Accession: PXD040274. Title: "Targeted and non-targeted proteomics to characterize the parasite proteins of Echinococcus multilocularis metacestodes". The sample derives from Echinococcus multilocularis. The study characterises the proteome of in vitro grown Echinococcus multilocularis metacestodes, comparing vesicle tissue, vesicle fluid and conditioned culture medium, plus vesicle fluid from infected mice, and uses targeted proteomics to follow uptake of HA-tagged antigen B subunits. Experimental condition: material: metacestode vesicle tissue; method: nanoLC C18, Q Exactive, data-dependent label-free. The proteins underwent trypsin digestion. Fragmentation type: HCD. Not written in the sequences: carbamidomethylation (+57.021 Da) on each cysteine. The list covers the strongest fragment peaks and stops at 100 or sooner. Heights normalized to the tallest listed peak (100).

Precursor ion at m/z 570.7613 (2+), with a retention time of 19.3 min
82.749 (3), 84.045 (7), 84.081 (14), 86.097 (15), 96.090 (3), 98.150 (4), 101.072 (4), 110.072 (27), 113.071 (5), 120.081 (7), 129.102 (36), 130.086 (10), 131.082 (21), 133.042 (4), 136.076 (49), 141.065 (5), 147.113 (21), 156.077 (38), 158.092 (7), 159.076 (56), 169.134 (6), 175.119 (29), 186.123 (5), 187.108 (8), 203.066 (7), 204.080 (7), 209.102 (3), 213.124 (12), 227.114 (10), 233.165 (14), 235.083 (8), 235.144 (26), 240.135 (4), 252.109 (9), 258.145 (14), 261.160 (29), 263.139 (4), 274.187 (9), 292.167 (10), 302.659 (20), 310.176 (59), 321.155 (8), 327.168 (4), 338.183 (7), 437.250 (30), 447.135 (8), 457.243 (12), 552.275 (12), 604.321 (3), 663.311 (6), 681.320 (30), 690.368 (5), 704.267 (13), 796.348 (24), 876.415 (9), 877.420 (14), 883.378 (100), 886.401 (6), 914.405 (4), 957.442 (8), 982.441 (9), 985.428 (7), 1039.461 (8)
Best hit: TGVSDEDVYR [99%]
Calculated mass: 1139.5095 Da; Precursor mass error: -1.3 ppm; Share of listed intensity explained: 52%; Cleavages seen: 9 of 9; Order not shown by the fragments: none
Identified fragments: 84.045 -> immonium E-18, 131.082 -> a2, 136.076 -> immonium Y, 141.065 -> b2-18, 158.092 -> y1-17, 159.076 -> b2, 175.119 -> y1, 187.108 -> VS internal, 203.066 -> SD internal, 235.144 -> VY-28 internal, 240.135 -> b3-18, 258.145 -> b3, 263.139 -> VY internal, 321.155 -> y2-17, 327.168 -> b4-18, 338.183 -> y2, 437.250 -> y3, 447.135 -> SDED internal, 552.275 -> y4, 663.311 -> y5-18, 681.320 -> y5, 704.267 -> b7, 796.348 -> y6, 883.378 -> y7, 982.441 -> y8, 1039.461 -> y9